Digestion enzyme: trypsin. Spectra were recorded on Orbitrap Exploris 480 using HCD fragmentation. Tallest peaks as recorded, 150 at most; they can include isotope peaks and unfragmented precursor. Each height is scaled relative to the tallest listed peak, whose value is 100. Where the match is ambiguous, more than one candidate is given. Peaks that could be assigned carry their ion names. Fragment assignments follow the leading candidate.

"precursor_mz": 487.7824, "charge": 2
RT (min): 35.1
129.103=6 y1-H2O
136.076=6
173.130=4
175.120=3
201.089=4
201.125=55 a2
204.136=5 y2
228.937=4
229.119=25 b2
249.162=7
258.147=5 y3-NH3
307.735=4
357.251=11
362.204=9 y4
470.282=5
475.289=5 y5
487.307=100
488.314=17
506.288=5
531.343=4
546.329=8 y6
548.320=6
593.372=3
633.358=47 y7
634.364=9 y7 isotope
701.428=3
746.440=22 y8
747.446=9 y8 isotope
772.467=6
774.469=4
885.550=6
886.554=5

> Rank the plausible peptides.
DLLSALSAGK, 0.99

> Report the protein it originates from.
Vancomycin resistance protein YoaR, contains peptidoglycan-binding and VanW domains (SAMN02745219_02277, A0A1M6ICK5, Desulfofundulus thermosubterraneus), residues 181 to 190.

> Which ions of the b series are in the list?
b2.

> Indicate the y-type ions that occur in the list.
y2, y4, y5, y6, y7 and y8.

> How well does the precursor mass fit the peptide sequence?
Calc. m/z 487.7795, error +6.0 ppm.